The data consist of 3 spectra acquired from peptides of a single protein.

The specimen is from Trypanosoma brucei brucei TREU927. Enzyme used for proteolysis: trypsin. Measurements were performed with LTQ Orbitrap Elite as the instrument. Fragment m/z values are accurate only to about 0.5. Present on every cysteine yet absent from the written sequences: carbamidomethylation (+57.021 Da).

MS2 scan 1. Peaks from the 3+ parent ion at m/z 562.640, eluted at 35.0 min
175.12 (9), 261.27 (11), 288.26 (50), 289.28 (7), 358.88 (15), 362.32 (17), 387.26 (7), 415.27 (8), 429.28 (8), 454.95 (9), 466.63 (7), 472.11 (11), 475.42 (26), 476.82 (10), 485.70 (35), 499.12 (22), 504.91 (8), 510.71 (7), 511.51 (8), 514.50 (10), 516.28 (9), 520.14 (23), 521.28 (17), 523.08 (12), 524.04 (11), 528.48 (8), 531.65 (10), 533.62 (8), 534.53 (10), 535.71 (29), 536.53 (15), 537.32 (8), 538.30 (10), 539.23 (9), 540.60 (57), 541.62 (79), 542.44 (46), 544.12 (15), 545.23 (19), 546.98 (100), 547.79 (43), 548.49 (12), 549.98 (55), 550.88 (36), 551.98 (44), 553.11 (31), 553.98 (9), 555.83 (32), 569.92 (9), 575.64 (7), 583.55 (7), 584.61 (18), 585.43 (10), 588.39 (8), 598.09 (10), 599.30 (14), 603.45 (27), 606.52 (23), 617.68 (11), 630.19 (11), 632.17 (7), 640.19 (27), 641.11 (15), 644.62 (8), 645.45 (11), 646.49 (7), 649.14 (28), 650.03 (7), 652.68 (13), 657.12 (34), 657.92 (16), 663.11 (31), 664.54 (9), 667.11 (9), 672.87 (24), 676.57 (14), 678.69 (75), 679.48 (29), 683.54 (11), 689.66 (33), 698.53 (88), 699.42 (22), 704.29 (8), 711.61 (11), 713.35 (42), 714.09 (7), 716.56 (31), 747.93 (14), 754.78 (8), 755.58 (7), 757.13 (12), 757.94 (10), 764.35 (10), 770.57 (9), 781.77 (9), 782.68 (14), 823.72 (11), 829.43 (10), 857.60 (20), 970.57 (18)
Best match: LREAEEEIIQLTNK (99%)
Fragment annotation:
y2	261.27
y3	362.32
y7(2+)	415.27
b7(2+)	429.28
y4	475.42
b8(2+)	485.70
b5	599.30
y5	603.45
b10(2+)	606.52
y11(2+)	644.62
b11(2+)	663.11
b12(2+)	713.35
y6	716.56
b13(2+)	770.57
b7	857.60
b8	970.57

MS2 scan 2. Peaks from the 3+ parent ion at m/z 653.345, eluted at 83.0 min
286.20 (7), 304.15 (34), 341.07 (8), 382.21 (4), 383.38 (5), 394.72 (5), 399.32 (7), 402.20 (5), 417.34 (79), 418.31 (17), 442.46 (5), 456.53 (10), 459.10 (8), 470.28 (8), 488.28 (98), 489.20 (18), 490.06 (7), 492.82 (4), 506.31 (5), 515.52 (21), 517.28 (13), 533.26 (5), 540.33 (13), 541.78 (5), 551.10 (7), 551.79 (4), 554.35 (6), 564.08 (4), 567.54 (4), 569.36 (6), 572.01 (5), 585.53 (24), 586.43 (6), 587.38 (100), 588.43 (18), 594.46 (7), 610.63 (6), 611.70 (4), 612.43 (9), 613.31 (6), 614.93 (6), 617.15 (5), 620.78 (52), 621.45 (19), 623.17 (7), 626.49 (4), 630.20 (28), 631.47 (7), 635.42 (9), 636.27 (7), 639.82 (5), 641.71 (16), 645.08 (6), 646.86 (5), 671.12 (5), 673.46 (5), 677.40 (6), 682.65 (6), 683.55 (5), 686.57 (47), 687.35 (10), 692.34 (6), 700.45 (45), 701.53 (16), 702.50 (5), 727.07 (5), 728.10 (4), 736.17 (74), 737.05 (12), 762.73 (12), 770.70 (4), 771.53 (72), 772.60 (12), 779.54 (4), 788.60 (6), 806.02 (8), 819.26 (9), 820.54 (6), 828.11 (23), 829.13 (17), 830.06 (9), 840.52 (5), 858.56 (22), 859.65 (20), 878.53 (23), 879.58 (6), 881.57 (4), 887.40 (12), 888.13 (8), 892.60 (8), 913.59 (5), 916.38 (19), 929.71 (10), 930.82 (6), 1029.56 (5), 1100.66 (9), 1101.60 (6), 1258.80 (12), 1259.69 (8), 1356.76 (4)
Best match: NADTDLGTQLASALVALER (99%)
Fragment annotation:
y2-H2O	286.20
y2	304.15
y3-H2O	399.32
b4	402.20
y3	417.34
y3+i	418.31
y9-H2O(2+)	456.53
y4-H2O	470.28
y4	488.28
y4+i	489.20
b10(2+)	515.52
b5	517.28
y5-H2O	569.36
y5	587.38
y5+i	588.43
b13-H2O(2+)	620.78
b6	630.20
b14(2+)	686.57
y6	700.45
y6+i	701.53
b15(2+)	736.17
y7	771.53
y7+i	772.60
b17(2+)	828.11
y8-H2O	840.52
y8	858.56
y17(2+)	887.40
b18(2+)	892.60
b9	916.38
y9	929.71
y9+i	930.82
b10	1029.56
b11	1100.66
b11+i	1101.60

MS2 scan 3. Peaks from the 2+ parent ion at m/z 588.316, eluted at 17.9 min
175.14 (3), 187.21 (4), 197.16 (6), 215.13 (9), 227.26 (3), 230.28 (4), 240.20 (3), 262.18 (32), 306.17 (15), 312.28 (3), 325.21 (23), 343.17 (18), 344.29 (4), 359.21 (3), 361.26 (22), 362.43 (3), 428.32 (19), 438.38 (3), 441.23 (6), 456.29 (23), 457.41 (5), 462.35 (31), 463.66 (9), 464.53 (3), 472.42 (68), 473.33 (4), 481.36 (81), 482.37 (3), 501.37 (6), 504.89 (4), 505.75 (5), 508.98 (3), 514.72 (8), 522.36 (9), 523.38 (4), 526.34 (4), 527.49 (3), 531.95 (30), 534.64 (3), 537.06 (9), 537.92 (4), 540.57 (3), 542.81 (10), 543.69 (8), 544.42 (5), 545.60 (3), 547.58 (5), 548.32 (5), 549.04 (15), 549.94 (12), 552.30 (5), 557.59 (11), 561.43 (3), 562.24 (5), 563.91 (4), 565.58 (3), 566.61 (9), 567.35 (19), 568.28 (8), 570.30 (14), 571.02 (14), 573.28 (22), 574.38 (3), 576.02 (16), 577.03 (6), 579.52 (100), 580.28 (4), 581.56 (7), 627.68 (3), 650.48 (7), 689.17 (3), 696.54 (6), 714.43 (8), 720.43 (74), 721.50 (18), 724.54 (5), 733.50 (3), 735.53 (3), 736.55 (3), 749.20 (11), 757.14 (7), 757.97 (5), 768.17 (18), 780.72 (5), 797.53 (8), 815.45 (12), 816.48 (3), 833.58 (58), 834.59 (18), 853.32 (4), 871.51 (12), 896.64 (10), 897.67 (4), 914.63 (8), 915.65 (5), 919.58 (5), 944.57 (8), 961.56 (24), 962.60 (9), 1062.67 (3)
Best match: LTQLEETVSR (99%)
Fragment annotation:
y1	175.14
a2	187.21
b2-H2O	197.16
b2	215.13
y2	262.18
b3-H2O	325.21
b3	343.17
y3	361.26
y3+i	362.43
a4	428.32
b4-H2O	438.38
b4	456.29
b4+i	457.41
y4	462.35
y8-H2O(2+)	472.42
y8(2+)	481.36
y9(2+)	531.95
b5-H2O	567.35
precursor-H2O(2+)	579.52
b6	714.43
y6	720.43
y6+i	721.50
b7-H2O	797.53
b7	815.45
y7	833.58
y7+i	834.59
b8	914.63
b8+i	915.65
y8-NH3	944.57
y8	961.56
y8+i	962.60
y9	1062.67

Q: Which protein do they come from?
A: NUP-1 protein, putative (28H13.465, Q586V1).